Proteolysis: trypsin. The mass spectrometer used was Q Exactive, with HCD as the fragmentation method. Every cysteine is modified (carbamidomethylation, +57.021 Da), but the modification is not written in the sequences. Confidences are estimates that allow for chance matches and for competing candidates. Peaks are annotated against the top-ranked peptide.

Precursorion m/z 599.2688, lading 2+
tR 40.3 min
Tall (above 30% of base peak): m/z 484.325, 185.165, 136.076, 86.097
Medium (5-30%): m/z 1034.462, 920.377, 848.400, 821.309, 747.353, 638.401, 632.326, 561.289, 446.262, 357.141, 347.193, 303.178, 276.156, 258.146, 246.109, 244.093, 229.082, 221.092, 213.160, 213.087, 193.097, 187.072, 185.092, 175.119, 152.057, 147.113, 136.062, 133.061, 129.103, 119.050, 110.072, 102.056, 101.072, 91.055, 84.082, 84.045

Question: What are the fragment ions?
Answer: 84.05 Imm-E-H2O; 84.08 Imm-K-NH3; 102.06 Imm-E; 129.10 y1-H2O; 136.08 Imm-Y; 147.11 y1; 193.10 a2; 221.09 b2; 258.15 y2-H2O; 276.16 y2; 347.19 y3; 446.26 y4; 561.29 y5; 632.33 y6; 747.35 y7; 848.40 y8; 1034.46 y10

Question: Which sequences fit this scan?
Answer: YGETDADVAEK (99%)